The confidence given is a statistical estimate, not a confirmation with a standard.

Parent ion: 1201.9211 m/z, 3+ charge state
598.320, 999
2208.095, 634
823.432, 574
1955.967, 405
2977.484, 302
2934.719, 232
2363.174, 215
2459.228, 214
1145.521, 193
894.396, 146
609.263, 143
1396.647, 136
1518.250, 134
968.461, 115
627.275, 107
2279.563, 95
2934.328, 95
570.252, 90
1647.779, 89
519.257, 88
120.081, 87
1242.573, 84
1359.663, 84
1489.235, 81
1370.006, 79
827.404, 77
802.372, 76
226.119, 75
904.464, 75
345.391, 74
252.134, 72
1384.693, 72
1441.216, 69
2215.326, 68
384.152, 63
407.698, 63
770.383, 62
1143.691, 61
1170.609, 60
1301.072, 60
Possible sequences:
- TGDAGPAGPP[Oxidation]GPPGPPGPPGPPSGGYDLSFLPQPPQEK (35%)
Observed mass: 3602.741 Da
Annotation: 120.081 -> Imm-F; 226.119 -> int. PQ; 252.134 -> int. GPP; 384.152 -> b5-H2O+; 519.257 -> int. PP[Oxidation]GPPG; 570.252 -> b7+; 598.320 -> y5+; 609.263 -> b8-H2O+; 627.275 -> b8+; 823.432 -> y7+; 894.396 -> b11+; 1145.521 -> b14+; 1170.609 -> y10+; 1242.573 -> b15+; 1396.647 -> b17+; 1489.235 -> y30++; 1647.779 -> b20+; 2208.095 -> y21+; 2459.228 -> y24+; 2977.484 -> y30+

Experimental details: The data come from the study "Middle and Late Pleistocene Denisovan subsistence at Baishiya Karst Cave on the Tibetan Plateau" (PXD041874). Palaeoproteomic (ZooMS and shotgun LC-MS/MS) study of the Pleistocene faunal assemblage from a cave on the Tibetan Plateau, used to identify animal taxa and a hominin rib and to study Denisovan subsistence. Modern reference bones of mammal species living in or around the Tibetan Plateau were analysed by LC-MS/MS to build a collagen peptide reference database for taxonomic identification. Conditions of this sample: material: bone; setting: modern reference specimen. Digestion was done with trypsin. Acquisition was done on Orbitrap Exploris 480.